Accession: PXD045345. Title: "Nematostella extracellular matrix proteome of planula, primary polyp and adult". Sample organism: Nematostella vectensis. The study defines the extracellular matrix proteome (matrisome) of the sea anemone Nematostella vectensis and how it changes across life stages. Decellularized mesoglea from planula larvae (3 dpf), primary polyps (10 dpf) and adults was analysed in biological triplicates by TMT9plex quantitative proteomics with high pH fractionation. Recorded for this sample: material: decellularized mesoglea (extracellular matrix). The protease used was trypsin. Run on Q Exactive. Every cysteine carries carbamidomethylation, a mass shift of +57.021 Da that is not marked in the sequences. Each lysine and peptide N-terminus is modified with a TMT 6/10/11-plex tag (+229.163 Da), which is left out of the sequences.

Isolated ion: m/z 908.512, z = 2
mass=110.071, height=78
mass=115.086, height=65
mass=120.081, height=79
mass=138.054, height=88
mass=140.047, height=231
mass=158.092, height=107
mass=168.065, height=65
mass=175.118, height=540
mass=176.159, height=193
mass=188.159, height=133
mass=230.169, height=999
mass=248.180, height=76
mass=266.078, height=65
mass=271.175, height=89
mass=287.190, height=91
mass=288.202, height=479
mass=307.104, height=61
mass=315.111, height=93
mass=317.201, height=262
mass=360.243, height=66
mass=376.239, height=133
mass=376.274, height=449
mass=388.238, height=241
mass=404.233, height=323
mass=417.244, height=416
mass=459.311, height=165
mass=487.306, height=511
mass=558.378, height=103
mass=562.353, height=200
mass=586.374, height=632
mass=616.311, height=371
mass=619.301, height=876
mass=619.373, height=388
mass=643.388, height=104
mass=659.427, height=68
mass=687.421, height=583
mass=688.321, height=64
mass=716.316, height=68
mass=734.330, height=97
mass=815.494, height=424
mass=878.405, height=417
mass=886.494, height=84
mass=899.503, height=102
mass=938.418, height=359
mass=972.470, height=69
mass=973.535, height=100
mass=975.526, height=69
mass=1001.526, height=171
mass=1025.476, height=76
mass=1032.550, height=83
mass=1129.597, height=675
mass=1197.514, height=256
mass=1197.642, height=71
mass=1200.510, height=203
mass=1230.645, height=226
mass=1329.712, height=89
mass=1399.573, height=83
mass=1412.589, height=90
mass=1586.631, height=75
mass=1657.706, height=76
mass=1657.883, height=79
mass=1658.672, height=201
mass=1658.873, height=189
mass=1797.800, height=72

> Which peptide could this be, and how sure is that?
GTVVTPGCPVGWK [very strong]

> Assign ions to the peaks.
230.169 (cleaved tag), 1129.597 (y8), 586.374 (b4), 687.421 (b5), 487.306 (b3), 376.274 (y1), 815.494 (y5), 619.373 (y3), 388.238 (b2), 1230.645 (y9), 562.353 (y2), 1001.526 (b8), 459.311 (a3), 558.378 (a4), 899.503 (precursor-H2O 2+), 973.535 (a8), 315.111 (PGC internal), 287.190 (b1), 1329.712 (y10), 1032.550 (y7), 1197.642 (b10), 975.526 (y6), 659.427 (a5), 360.243 (a2)

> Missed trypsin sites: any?
No missed sites.

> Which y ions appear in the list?
y1, y2, y3, y5, y6, y7, y8, y9 and y10.

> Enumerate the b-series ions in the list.
b1, b2, b3, b4, b5, b8 and b10.